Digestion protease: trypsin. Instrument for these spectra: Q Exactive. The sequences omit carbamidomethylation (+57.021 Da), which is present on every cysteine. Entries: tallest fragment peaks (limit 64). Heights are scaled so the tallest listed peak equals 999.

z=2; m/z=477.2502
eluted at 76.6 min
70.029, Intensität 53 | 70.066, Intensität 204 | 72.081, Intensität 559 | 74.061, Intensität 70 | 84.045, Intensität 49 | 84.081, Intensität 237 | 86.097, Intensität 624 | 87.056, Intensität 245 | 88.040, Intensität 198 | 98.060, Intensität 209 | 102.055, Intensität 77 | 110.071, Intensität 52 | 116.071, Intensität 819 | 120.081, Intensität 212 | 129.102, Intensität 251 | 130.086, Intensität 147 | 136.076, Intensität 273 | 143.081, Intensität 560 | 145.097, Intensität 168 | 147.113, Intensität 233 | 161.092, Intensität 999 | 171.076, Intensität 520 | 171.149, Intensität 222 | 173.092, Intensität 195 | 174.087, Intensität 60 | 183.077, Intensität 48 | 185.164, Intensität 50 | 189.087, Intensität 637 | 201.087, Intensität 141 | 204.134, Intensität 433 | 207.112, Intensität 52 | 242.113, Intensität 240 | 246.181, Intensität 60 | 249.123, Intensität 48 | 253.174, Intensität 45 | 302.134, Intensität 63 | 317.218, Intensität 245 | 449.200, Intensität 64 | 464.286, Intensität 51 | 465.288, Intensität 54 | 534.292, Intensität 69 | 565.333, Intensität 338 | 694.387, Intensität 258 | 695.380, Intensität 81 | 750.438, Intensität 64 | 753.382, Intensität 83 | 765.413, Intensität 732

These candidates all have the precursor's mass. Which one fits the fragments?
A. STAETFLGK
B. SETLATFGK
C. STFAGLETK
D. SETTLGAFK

STAETFLGK, candidate A. Ion types: b and y; matched: 7 for A, 2 for B, 3 for C and 1 for D.

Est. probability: 99%
Interpreted peaks: 161.092 a2, 765.413 y7, 189.087 b2, 86.097 imm(L/I), 171.076 b2-H2O, 204.134 y2, 565.333 y5, 129.102 y1-H2O, 317.218 y3, 242.113 b3-H2O, 84.081 imm(K-NH3), 147.113 y1, 120.081 imm(F), 173.092 TA internal, 145.097 TA-CO internal, 130.086 y1-NH3, 201.087 AE internal, 102.055 imm(E), 74.061 imm(T), 449.200 AETF internal, 302.134 TAE internal, 464.286 y4, 84.045 imm(E-H2O), 183.077 AE-H2O internal, 249.123 TF internal